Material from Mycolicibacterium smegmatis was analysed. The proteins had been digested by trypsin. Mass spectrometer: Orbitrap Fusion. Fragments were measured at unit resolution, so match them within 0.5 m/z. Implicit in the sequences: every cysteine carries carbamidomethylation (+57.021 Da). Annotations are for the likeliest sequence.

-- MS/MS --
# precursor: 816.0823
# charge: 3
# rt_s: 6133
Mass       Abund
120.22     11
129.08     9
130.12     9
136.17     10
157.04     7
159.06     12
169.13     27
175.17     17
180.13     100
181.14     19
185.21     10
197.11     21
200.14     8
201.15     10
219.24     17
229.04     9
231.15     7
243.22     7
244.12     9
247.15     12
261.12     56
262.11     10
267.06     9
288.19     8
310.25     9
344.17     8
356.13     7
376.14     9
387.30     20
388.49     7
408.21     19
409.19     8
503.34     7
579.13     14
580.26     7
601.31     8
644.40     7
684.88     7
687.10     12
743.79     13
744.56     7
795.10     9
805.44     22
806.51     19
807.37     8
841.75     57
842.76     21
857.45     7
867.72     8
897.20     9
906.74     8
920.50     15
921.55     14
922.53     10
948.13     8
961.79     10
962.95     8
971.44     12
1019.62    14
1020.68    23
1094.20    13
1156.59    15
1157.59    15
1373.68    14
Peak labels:
y1 +R 175.17
y2 +L 288.19
y3 +V 387.30
y5 +VD 601.31
y7 +GF 805.44
y8 +D 920.50
y9 +V 1019.62
y10 +H 1156.59
y10^2 579.13
y12^2 +SE 687.10
y13^2 +L 743.79
y15^2 +PV 841.75
b2 +LM(+15.99) 261.12
b3 +F 408.21
y1-H2O 157.04
b2-H2O 243.22
imm F 120.22
y3+i 388.49
Candidates: {"LM(+15.99)FVEEPVLSEHVDGFVDVLR": 0.99}
Modified residues: oxidation on M2
Molecular formula: C111H172N26O34S
Mass error: +0.0 ppm
Matched intensity: 35%
Bond coverage: 13 of 20
Observed mass: 2445.225 Da